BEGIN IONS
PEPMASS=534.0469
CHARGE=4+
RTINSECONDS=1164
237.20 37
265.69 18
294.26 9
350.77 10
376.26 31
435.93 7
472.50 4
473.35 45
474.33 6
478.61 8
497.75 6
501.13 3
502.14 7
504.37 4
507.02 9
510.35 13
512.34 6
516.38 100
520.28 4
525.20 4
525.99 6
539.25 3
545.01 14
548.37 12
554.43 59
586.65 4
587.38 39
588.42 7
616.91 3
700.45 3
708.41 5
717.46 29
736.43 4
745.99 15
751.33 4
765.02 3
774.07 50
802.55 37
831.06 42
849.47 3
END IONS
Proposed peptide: K[+229.1629]K[+229.1629]DDDDEEIGGPK[+229.1629] [fair, 75%]; else [+229.1629]-KK[+229.1629]DDDDEEIGGPK[+229.1629] [speculative, 25%]
The site of the modification is ambiguous.
Protein: N-alpha-acetyltransferase 15, NatA auxiliary subunit (NAA15, Q9BXJ9)
Organism: Homo sapiens
Neutral mass: 2132.158 Da
Annotated peaks for the leading candidate: y1 376.26, y2 473.35, y2(2+) 237.20, y3(2+) 265.69, y4 587.38, y4(2+) 294.26, y5 700.45, y5(2+) 350.77, b8(2+) 717.46, b8(3+) 478.61, b9(2+) 774.07, b9(3+) 516.38, b11(2+) 831.06, b11(3+) 554.43, y3-H2O 512.34, b8-H2O(2+) 708.41, b10(2+) or a3 802.55, y2 M+1 474.33

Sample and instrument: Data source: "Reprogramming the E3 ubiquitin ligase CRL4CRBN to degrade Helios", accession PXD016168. Source organism: Homo sapiens. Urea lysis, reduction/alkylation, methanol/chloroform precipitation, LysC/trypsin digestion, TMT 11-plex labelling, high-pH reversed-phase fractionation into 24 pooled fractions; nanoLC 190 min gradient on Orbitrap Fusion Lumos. Conditions of this sample: run type: fraction series; strain: Jurkat; material: cells; health: T-cell acute lymphoblastic leukemia cell line; time: 4 hours; tmt channels: vehicle (DMSO) x3, ALV1 1 µM, ALV2 1 µM; fraction: 6. Protein cleavage by trypsin. Measured on Orbitrap Fusion Lumos (CID). Fragment masses are of low resolution, good to about 0.5 m/z.